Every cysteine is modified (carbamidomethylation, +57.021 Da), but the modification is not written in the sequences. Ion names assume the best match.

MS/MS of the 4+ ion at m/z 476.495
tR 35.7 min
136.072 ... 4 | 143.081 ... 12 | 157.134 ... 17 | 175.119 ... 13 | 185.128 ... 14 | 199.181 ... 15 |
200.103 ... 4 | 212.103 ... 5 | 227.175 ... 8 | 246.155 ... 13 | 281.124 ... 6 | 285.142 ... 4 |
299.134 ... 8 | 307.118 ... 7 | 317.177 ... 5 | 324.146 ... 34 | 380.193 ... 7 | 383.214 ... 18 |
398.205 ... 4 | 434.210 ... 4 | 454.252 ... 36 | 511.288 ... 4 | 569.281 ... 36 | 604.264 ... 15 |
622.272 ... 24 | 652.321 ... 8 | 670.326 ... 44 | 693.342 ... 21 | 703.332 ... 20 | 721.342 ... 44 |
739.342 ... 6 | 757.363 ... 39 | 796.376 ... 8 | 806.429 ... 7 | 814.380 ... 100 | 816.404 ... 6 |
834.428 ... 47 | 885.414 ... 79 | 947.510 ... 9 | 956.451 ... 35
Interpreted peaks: y1 175.119; y2 246.155; y3 383.214; y4 454.252; y5 569.281; y5 2+ 285.142; y6 670.326; y7 757.363; y8 814.380; y9 885.414; y10 956.451; b2 324.146; b5 622.272; b6 721.342; b7 834.428; b8 947.510; y6-H2O 652.321; y7-H2O 739.342; y8-H2O 796.376; y9-H2O 2+ 434.210; b5-H2O 604.264; b6-H2O 703.332; b7-H2O 816.404; a6 693.342; a7 806.429; AA internal 143.081; LA-CO internal 157.134; LA internal 185.128; LL-CO internal 199.181; AAG internal 200.103; PN internal 212.103; LL internal 227.175; PNS-H2O internal 281.124; PNS internal 299.134; PNSV internal 398.205; PNSVL internal 511.288
Candidates, best first:
1. WHPNSVLLAAGSTDAHAR - 99%
Modifications: none; Elemental formula: C83H127N27O25; Calculated mass: 1901.9496 Da; Intensity explained: 97%; Termini: one end was not made by the enzyme

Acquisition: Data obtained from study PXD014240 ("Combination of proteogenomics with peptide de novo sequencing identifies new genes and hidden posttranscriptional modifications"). The sample material stems from Sordaria macrospora. Recorded for this sample: strain: R19027 (wild type); genotype: wild type; genome: PRJNA391581; material: mycelium; time: 7 days; medium: BMM liquid medium; method: trypsin digestion, pH 8. Digestion was done with trypsin.